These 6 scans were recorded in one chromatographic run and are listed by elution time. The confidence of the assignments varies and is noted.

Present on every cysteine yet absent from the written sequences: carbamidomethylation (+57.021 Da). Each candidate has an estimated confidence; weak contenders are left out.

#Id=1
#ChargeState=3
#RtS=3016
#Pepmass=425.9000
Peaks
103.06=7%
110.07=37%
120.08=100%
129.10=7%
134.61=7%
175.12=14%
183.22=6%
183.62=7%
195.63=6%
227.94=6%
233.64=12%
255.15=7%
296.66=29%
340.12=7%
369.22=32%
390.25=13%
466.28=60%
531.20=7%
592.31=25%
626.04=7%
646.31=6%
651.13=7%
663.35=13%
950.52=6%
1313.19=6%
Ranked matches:
- (+26.02)-LLHSDAFPPPR, 85%
Theoretical neutral mass: 1274.6772 Da
Order taken from the database: L1-H3, S4-D5
Peak labels: 110.07 = imm. H | 120.08 = imm. F | 175.12 = y1 | 195.63 = b3++ | 233.64 = y4++ | 255.15 = y2-NH3 | 296.66 = b5++ | 340.12 = int(HSD) | 369.22 = y3 | 390.25 = b3 | 466.28 = y4 | 592.31 = b5 | 663.35 = b6

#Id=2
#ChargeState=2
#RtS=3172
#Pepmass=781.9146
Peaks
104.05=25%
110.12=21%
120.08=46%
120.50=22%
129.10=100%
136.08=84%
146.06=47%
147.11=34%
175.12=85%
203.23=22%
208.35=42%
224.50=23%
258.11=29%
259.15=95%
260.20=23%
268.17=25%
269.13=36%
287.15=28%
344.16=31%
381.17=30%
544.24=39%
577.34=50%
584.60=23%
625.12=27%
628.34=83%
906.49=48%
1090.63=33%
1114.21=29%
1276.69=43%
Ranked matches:
- (+42.01)-MLGEALSKNPGYIK, 80%
Peak labels: 104.05 = imm. M | 129.10 = y1-H2O | 136.08 = imm. Y | 146.06 = a1 | 147.11 = y1 | 258.11 = int(GEA) | 259.15 = a2 | 260.20 = y2 | 269.13 = b2-H2O | 287.15 = b2 | 344.16 = b3 | 544.24 = b5 | 577.34 = y5 | 906.49 = y8 | 1090.63 = y10 | 1276.69 = y12

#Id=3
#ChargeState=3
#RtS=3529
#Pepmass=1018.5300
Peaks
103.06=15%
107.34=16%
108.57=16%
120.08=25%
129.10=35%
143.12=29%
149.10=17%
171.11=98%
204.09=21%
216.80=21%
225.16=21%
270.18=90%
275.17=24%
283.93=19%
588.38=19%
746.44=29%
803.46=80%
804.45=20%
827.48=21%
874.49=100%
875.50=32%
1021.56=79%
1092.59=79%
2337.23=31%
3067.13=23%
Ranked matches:
- VAVFTENASEVKIAEENGAAFAGGTSLIQK at M+2, 60%
- VAVFTENASEVKIAEEN(+0.98)GAAFAGGTSLIQK at M+1, 25%
Peak labels (best match): 120.08 = imm. F | 129.10 = y1-H2O | 143.12 = a2 | 171.11 = b2 | 270.18 = b3 | 275.17 = y2 | 588.38 = y5 | 746.44 = y7 | 803.46 = y8 | 874.49 = y9 | 1021.56 = y10 | 1092.59 = y11

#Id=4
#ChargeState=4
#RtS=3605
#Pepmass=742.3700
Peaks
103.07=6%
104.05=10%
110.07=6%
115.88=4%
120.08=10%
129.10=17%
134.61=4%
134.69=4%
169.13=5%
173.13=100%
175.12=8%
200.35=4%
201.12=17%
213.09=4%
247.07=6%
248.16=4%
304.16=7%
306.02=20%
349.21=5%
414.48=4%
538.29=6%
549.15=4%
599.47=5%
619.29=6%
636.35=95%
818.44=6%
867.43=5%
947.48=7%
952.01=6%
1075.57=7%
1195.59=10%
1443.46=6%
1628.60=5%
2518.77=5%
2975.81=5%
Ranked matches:
- SLMDSDDDALLKSQHINTLGQFWTTK at M+2, 50%
Peak labels: 104.05 = imm. M | 110.07 = imm. H | 120.08 = imm. F | 129.10 = y1-H2O | 173.13 = a2 | 201.12 = b2 | 248.16 = y2 | 349.21 = y3 | 867.43 = y7 | 1195.59 = y10

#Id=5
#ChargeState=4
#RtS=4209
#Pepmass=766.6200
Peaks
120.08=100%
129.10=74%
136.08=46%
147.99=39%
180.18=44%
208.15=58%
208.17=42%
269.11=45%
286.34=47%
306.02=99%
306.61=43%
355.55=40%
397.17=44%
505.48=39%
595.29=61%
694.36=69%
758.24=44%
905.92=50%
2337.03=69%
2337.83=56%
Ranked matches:
- MHQVMSIEEVERILDETQEAVEYQR at M+1, 55%
Peak labels: 136.08 = imm. Y | 269.11 = b2 | 397.17 = b3 | 595.29 = y4 | 694.36 = y5

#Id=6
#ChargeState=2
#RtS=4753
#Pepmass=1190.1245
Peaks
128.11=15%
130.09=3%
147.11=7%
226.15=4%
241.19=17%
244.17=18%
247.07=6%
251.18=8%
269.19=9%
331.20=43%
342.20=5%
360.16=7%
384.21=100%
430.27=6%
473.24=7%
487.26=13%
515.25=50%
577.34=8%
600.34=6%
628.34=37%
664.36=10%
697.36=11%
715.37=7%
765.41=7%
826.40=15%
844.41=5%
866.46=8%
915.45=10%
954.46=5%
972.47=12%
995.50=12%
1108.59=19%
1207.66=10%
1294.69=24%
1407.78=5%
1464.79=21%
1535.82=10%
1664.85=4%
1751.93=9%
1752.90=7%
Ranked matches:
- (+42.01)-LIDMLSEAGLSVIETTSFVSPK, 90%
Theoretical neutral mass: 2378.2291 Da
Order taken from the database: L1-I2
Peak labels: 128.11 = a1 | 130.09 = y1-NH3 | 147.11 = y1 | 226.15 = y2-H2O | 241.19 = a2 | 244.17 = y2 | 247.07 = int(DM) | 251.18 = b2-H2O | 269.19 = b2 | 331.20 = y3 | 342.20 = int(VIE) | 360.16 = int(IDM) | 384.21 = b3 | 430.27 = y4 | 473.24 = int(IDML) | 487.26 = a4 | 515.25 = b4 | 577.34 = y5 | 600.34 = a5 | 628.34 = b5 | 664.36 = y6 | 697.36 = b6-H2O | 715.37 = b6 | 765.41 = y7 | 826.40 = b7-H2O | 844.41 = b7 | 866.46 = y8 | 915.45 = b8 | 954.46 = b9-H2O | 972.47 = b9 | 995.50 = y9 | 1108.59 = y10 | 1207.66 = y11 | 1294.69 = y12 | 1407.78 = y13 | 1464.79 = y14 | 1535.82 = y15 | 1664.85 = y16 | 1751.93 = y17

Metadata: The sample was prepared from Homo sapiens. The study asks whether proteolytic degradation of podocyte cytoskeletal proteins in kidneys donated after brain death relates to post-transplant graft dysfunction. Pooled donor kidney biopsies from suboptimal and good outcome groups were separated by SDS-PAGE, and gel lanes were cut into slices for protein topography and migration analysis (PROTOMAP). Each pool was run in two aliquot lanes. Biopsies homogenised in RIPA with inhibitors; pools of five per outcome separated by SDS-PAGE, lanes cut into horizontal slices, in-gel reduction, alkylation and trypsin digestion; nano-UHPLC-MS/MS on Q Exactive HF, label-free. Experimental condition: run type: fraction series; material: kidney cortex biopsy, pooled; fraction: gel slice 17. Digest: trypsin. The mass spectrometer used for acquisition was Q Exactive HF.